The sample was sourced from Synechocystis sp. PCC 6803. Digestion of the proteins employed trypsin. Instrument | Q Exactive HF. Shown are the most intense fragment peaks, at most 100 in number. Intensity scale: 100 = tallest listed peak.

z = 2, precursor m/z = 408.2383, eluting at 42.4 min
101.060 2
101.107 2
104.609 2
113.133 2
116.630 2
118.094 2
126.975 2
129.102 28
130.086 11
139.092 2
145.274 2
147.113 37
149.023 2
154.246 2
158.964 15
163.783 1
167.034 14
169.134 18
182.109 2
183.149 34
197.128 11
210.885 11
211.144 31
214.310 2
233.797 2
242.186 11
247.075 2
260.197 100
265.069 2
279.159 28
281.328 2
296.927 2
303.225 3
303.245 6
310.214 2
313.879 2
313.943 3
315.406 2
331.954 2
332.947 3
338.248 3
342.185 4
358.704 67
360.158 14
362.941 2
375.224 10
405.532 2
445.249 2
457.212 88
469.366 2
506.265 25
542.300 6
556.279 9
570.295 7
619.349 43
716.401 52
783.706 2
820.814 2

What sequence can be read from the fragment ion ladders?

The precursor's neutral mass is 814.462 Da, given m/z 408.2383 and charge 2+.

y series, read from the C-terminus, beginning at water plus a proton (19.018):
y1 147.113: +128.095 = K
y2 260.197: +113.084 = L/I
y3 375.224: +115.027 = D
y4 506.265: +131.041 = M
y5 619.349: +113.084 = L/I
y6 716.401: +97.052 = P
Between the last y ion and the whole peptide (MH+): 99.07 = V

b series, read from the N-terminus, starting from a proton (1.007):
b2 197.128: +196.121 = a gap, perhaps P + V
b3 310.214: +113.086 = L/I
b5 556.279: +246.065 = a gap, perhaps D + M
MH+ less water exceeds the last b ion by 241.18, corresponding to a gap, perhaps K + L/I

The sequence assigned to this spectrum is VPLMDIK, and its computed mass is 814.462 Da. Note that the steps do not separate L from I.

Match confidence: 99%
Peak identities: 101.107 [Imm-K] | 129.102 [y1-H2O+] | 130.086 [y1-NH3+] | 147.113 [y1+] | 169.134 [a2+] | 183.149 [int PL-CO] | 197.128 [b2+] | 211.144 [int PL] | 242.186 [y2-H2O+] | 247.075 [int MD] | 260.197 [y2+] | 310.214 [b3+] | 342.185 [int PLM] | 358.704 [y6++] | 360.158 [int LMD] | 375.224 [y3+] | 457.212 [int PLMD] | 506.265 [y4+] | 556.279 [b5+] | 570.295 [int PLMDI] | 619.349 [y5+] | 716.401 [y6+]